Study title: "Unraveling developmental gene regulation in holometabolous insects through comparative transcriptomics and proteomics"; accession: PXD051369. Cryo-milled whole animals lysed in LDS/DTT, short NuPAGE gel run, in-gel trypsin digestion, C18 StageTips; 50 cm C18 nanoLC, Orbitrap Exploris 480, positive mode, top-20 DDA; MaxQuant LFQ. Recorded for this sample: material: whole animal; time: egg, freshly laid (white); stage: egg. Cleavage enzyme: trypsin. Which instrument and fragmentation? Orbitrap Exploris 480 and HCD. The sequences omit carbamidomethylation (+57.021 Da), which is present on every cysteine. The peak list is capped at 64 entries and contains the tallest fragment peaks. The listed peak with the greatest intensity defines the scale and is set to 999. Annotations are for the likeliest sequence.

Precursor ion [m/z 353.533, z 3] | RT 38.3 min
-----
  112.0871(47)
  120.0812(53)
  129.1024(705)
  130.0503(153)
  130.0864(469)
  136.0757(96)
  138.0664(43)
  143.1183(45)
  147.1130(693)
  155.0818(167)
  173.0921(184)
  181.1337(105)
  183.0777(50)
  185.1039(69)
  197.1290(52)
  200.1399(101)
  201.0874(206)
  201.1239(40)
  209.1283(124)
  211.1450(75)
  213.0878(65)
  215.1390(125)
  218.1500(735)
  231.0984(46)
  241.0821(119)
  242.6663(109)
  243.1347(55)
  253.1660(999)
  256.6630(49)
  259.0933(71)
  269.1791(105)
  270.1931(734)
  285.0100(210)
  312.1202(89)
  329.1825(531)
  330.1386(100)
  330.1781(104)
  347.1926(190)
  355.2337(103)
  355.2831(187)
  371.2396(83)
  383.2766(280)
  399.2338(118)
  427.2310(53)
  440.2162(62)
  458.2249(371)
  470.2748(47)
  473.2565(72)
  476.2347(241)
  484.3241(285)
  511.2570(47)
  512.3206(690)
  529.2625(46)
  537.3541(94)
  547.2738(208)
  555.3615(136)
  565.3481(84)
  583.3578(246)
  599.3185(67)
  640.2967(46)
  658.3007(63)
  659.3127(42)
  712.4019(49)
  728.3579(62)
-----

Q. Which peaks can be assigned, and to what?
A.
y1 +K	147.1130
y2 +A	218.1500
y3 +E	347.1926
y4 +E	476.2347
y5 +A	547.2738
y8++ +RLE	473.2565
b2 +LR	270.1931
b3 +L	383.2766
b4 +E	512.3206
b4++	256.6630
b5 +A	583.3578
b6 +E	712.4019
y1-H2O	129.1024
y1-NH3	130.0864
y2-H2O	200.1399
y2-NH3	201.1239
y3-H2O	329.1825
y4-H2O	458.2249
y5-H2O	529.2625
y6-H2O	658.3007
b2-NH3	253.1660
b5-H2O	565.3481
a3	355.2831
a4	484.3241
a5	555.3615
int EA-CO	173.0921
int EA-H2O	183.0777
int EA	201.0874
int LE-CO	215.1390
int EE-CO	231.0984
int EE-H2O	241.0821
int LE	243.1347
int EE	259.0933
int RLE	399.2338
int RLEA	470.2748
immonium R-NH3	112.0871

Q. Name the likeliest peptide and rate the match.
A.
#1 LRLEAEEAK | near certain

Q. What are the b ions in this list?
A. b2, b3, b4, b5 and b6.

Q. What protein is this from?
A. Phosphate carrier protein, mitochondrial (733022, Q1HPL2), residues 348 to 356.